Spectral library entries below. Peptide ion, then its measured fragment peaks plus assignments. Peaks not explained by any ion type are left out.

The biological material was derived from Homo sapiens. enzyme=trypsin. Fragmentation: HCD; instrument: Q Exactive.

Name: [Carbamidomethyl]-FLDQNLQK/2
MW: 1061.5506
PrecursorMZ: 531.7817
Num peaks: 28
101.071 8 immonium Q
120.081 17 immonium F
129.102 11 y1-H2O
130.087 5 y1-NH3
147.113 8 y1
177.102 100 a1
200.140 9 int NL-CO
228.134 5 int NL
242.150 1 int LQ
243.108 2 int QN
244.093 6 int DQ
257.162 5 y2-H2O
258.145 6 y2-NH3
275.172 5 y2
290.186 42 a2
318.182 4 b2
356.193 2 int QNL
358.136 7 int DQN
388.255 3 y3
433.209 1 b3
471.220 5 int LDQN
502.297 4 y4
613.336 3 y5-NH3
630.361 4 y5
675.308 2 b5
728.360 3 y6-NH3
745.384 25 y6
858.469 10 y7
Certainty: very likely

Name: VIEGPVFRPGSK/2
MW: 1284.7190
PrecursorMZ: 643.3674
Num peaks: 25
102.055 6 immonium E
120.081 13 immonium F
127.087 10 int GP-CO
129.102 27 y1-H2O
130.086 18 y1-NH3
147.113 27 y1
155.081 8 int GP
185.165 100 a2
187.072 4 int EG
213.160 45 b2
243.133 7 int IE
284.123 5 int EGP
300.156 8 int IEG
337.188 4 y6-H2O++
342.201 5 b3
388.219 7 y4
444.257 6 y8++
472.767 8 y9++
528.285 6 y10-H2O++
537.292 7 y10++
544.320 4 y5
691.389 12 y6
887.511 18 y8
944.533 32 y9
1073.572 40 y10
Certainty: near certain